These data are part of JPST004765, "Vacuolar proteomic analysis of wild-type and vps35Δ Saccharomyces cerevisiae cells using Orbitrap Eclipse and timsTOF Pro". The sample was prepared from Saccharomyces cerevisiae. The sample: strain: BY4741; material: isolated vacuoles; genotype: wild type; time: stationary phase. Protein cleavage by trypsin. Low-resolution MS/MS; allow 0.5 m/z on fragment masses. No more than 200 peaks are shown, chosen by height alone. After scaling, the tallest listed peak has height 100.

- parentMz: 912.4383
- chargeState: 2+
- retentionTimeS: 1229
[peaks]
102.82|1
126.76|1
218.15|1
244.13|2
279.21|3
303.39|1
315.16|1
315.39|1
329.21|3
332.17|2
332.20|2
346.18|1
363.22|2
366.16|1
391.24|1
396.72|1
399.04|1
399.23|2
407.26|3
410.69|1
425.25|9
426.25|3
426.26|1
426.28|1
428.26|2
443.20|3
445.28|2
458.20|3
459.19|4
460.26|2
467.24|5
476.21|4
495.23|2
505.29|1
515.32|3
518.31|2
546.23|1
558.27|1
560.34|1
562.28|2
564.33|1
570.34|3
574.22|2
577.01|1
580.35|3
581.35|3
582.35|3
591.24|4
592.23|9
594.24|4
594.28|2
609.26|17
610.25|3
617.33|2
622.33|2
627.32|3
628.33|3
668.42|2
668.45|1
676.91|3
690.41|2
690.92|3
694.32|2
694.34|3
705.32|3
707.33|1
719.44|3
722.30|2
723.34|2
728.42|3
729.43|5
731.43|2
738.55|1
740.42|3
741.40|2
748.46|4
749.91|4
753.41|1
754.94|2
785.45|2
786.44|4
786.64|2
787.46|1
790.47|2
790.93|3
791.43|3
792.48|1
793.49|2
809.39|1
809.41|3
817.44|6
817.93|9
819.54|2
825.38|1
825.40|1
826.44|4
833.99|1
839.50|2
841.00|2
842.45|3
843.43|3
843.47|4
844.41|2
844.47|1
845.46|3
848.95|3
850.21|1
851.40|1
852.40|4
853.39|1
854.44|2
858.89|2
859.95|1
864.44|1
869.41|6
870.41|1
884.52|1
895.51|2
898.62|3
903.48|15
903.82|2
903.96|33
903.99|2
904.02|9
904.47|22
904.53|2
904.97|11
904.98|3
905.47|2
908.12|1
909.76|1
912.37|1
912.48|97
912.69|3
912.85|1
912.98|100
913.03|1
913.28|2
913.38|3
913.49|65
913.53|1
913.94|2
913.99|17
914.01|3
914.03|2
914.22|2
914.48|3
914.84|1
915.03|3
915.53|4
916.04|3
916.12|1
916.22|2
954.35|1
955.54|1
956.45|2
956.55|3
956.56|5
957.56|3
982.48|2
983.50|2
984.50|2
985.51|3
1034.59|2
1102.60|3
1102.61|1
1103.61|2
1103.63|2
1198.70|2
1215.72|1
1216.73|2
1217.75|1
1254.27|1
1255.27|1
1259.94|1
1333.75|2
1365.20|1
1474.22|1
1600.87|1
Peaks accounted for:
* 425.25 = y4
* 728.42 = y6 +FR
* 785.45 = y7 +G
* 842.45 = y8 +G
* 1102.60 = y10 +FL
* 1215.72 = y11 +L
* 244.13 = b2 +QD
* 609.26 = b5 +SYD
* 722.30 = b6 +L
* 869.41 = b7 +F
* 982.48 = b8 +L
* 817.44 = b14^2+
* 407.26 = y4-H2O
* 825.40 = y8-NH3
* 1198.70 = y11-NH3
* 476.21 = b4-H2O
* 591.24 = b5-H2O
* 592.23 = b5-NH3
* 705.32 = b6-NH3
* 852.40 = b7-NH3
* 694.34 = a6
* 903.48 = precursor-H2O^2+
* 426.25 = y4 isotope
* 610.25 = b5 isotope
* 853.39 = b7-NH3 isotope
* 870.41 = b7 isotope
* 983.50 = b8 isotope
Likeliest peptide: QDSYDLFLGGFRPHTA - high
Molecular formula: C83H118N22O25; Matched intensity: 15%; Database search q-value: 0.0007; Cleavage: one end was not made by the enzyme; Residues the ladder does not order: Q1-D2, S3-D5, F11-R12, P13-H14, T15-A16